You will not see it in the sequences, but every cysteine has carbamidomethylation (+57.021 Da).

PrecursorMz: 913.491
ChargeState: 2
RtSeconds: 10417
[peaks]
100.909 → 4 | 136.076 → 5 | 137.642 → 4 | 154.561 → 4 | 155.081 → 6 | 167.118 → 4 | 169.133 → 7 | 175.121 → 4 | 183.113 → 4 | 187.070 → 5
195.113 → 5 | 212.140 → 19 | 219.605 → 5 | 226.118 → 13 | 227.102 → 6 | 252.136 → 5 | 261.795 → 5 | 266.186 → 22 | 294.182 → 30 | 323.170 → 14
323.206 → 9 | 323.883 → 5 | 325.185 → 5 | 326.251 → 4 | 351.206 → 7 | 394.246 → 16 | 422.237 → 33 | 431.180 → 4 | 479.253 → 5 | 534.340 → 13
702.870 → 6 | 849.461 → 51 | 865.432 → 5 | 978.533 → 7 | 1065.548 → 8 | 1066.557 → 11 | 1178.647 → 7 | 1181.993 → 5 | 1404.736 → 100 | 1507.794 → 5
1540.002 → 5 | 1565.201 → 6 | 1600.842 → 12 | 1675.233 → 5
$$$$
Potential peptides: {"AGPPVPELSLSEDFVLR": 0.99}
PTMs: none
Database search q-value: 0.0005
Source protein: Reticulon-like protein (LOC112289448, A0A2K1JPG2)
Location: 119-135
Order not fixed by the main ion series: A1-G2, P6-E7, S11-D13, F14-L16
Labelled peaks: 155.081 (GP internal), 167.118 (PP-CO internal), 175.121 (y1), 195.113 (PP internal), 226.118 (b3), 227.102 (PE internal), 252.136 (GPP internal), 294.182 (PPV internal), 323.170 (b4), 394.246 (a5), 422.237 (b5), 534.340 (y4), 702.870 (y12(2+)), 849.461 (y15(2+)), 865.432 (y7), 978.533 (y8), 1065.548 (y9), 1178.647 (y10), 1404.736 (y12), 1600.842 (y14)

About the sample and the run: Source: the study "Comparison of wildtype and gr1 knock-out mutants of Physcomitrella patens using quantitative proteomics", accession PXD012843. In terms of species, the sample is from Physcomitrium patens. Protein cleavage by trypsin. Peptides were fragmented with HCD and the spectra were recorded on Q Exactive.